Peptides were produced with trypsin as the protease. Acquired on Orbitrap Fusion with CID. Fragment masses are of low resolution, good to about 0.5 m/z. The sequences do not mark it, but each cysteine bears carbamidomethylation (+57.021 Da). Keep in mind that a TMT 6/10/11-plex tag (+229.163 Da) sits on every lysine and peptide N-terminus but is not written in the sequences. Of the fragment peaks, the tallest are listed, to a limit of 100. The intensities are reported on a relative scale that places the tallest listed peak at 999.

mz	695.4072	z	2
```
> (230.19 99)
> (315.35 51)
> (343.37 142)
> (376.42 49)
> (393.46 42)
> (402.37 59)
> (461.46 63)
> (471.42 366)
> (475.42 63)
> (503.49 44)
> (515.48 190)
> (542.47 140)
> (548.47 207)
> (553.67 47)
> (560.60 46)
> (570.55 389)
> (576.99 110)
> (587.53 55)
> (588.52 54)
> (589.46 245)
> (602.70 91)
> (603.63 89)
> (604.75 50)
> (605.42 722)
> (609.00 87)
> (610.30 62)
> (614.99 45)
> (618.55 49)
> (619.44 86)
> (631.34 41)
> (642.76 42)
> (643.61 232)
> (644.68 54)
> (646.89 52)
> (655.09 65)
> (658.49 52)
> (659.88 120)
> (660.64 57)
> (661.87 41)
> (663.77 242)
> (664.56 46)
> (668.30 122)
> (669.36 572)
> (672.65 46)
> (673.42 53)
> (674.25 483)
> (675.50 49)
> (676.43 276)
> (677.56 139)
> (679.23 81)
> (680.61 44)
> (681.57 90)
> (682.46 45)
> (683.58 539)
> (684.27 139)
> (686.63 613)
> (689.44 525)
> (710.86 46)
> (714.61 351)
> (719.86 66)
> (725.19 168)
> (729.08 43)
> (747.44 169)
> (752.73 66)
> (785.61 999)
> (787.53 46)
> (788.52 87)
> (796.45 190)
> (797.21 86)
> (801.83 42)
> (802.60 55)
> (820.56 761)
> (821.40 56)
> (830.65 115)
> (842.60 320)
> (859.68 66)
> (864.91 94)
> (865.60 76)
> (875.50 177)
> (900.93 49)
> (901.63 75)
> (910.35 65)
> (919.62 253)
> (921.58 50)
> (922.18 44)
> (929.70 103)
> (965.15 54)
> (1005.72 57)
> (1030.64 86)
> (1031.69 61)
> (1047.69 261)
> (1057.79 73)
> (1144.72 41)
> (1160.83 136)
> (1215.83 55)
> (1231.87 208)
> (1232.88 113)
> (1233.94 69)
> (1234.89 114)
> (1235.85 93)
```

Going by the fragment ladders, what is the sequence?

The neutral mass calculated from the precursor m/z 695.4072 and charge 2+ is 1388.800 Da.

The y series is read from the C-terminus and starts from water plus a proton (19.018):
y 461.46: +442.44 = residues not identified by this step
y 820.56: +359.10 = residues not identified by this step
y 919.62: +99.06 = V
y 1047.69: +128.07 = Q
How far from the last y ion to MH+? 342.12 = L/I with the terminal +229.16

b series | from N-terminus | start H+ (1.007):
b1 343.37: +342.36 = L/I with the terminal +229.16
b2 471.42: +128.05 = Q
b3 570.55: +99.13 = V
b5 830.65: +260.10 = a gap that fits E + M, or F + L/I, or L/I + M(+15.99), or P + Y (order open)
b6 929.70: +99.05 = V
b 1057.79: +128.09 = a gap that fits Q, or A + G (order open)
b 1144.72: +86.93 = S
b 1215.83: +71.11 = A
What remains between the final b ion and the whole peptide (MH+, less water)? 155.97 = R

Partial sequence: LQV[260.10]V[128.09]SAR. Mass does not tell L from I, so L stands for either.

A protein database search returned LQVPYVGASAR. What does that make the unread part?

PY weighs 260.116, for the gap of 260.10.
GA weighs 128.059, for the gap of 128.09.
Calculated mass 1388.798 Da; observed 1388.800 Da.

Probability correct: 99%
Fragment matches: b1 at 343.37, y5 at 461.46, b2 at 471.42, a3 at 542.47, b3 at 570.55, precursor-H2O^2 at 686.63, y8 at 820.56, y8 iso1 at 821.40, b5 at 830.65, y9 at 919.62, b6 at 929.70, y10-NH3 at 1030.64, y10-NH3 iso1 at 1031.69, y10 at 1047.69, b8 at 1057.79, b9 at 1144.72, b10 at 1215.83